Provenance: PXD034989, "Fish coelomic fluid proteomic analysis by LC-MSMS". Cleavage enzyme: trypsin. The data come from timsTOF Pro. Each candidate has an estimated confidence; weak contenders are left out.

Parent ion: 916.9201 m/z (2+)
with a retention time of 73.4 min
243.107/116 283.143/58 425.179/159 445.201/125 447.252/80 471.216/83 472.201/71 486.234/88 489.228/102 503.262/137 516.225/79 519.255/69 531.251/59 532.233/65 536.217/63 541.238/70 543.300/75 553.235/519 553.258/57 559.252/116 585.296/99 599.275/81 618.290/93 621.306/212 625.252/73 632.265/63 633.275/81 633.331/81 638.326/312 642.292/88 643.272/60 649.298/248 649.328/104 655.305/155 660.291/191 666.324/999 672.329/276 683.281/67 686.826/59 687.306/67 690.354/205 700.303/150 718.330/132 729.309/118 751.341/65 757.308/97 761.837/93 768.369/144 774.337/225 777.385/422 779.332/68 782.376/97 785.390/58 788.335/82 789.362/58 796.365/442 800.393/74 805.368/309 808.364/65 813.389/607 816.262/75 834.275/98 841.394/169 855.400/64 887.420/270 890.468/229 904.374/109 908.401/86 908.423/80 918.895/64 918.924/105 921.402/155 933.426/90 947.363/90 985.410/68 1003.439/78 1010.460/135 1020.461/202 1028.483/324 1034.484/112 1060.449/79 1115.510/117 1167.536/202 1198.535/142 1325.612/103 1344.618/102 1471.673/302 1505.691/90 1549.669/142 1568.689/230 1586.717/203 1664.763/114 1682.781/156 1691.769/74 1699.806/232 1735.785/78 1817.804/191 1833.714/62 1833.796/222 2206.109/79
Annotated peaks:
int. NQ 243.107
a2 283.143
b3 425.179
int. QSTQ 445.201
y4-H2O 471.216
y4-NH3 472.201
y4 489.228
int. FNQL 503.262
b4-NH3 536.217
b4 553.235
y5-H2O 599.275
a5 638.326
b5-NH3 649.298
b5 666.324
y6 718.330
a6 785.390
y7-NH3 788.335
b6-NH3 796.365
y7 805.368
b6 813.389
prec-NH3++ 908.423
y8 933.426
y9-NH3 1003.439
b8-H2O 1010.460
y9 1020.461
b8 1028.483
b9 1115.510
y10 1167.536
b10-H2O 1198.535
b11 1344.618
y13-NH3 1505.691
b13-H2O 1568.689
b13 1586.717
b14-NH3 1682.781
b14 1699.806
Putative peptide: YFNQLFSQSTQQNID (confidence 0.99)
Modified residues: none
Calculated mass: 1831.8377 Da
Intensity explained: 48%
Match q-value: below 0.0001
Protein match: glutathione peroxidase (gpx3, A0A673VJY3)
Protein positions: 209-223
Precursor neutral mass: 1831.826 Da